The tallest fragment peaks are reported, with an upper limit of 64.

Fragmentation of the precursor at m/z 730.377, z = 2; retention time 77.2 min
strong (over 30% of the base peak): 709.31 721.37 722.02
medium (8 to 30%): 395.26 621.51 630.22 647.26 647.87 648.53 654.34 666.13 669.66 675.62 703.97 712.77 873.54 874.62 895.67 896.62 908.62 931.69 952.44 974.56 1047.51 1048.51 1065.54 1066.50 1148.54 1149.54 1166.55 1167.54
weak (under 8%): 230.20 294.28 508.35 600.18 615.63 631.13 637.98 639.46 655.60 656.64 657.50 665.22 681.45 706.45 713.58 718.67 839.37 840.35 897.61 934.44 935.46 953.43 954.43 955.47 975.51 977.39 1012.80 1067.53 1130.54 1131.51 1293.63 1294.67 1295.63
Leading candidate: ENELTHDIITKF
Probability correct: 99%
Calculated mass: 1458.7355 Da; Share of listed intensity explained: 39%; Bond coverage: 8 of 11; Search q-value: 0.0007; Taxon: Homo sapiens; Observed mass: 1458.739 Da; Residues whose order the peaks leave open: N2-L4, H6-D7
Marked peaks: {"294.28": "y(2)", "395.26": "y(3)", "508.35": "y(4)", "621.51": "y(5)", "647.87": "b(11)^2", "666.13": "y(11)^2", "706.45": "b(6)-H2O", "721.37": "precursor-H2O^2", "839.37": "b(7)", "873.54": "y(7)", "934.44": "b(8)-H2O", "952.44": "b(8)", "953.43": "b(8) 13C", "974.56": "y(8)", "975.51": "y(8) 13C", "1047.51": "b(9)-H2O", "1065.54": "b(9)", "1066.50": "b(9) 13C", "1148.54": "b(10)-H2O", "1166.55": "b(10)", "1167.54": "b(10) 13C", "1294.67": "b(11)", "1295.63": "b(11) 13C"}

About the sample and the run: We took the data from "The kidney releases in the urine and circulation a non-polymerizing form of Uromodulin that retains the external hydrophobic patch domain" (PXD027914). Source species: Homo sapiens. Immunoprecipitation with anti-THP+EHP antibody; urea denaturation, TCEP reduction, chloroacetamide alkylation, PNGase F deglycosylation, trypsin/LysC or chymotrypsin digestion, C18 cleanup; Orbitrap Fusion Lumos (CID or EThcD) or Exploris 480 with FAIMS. Conditions of this sample: method: Orbitrap Fusion Lumos, chymotrypsin digest, CID. Cleaved with chymotrypsin. Dissociation method: CID. Fragment tolerance: 0.5 m/z.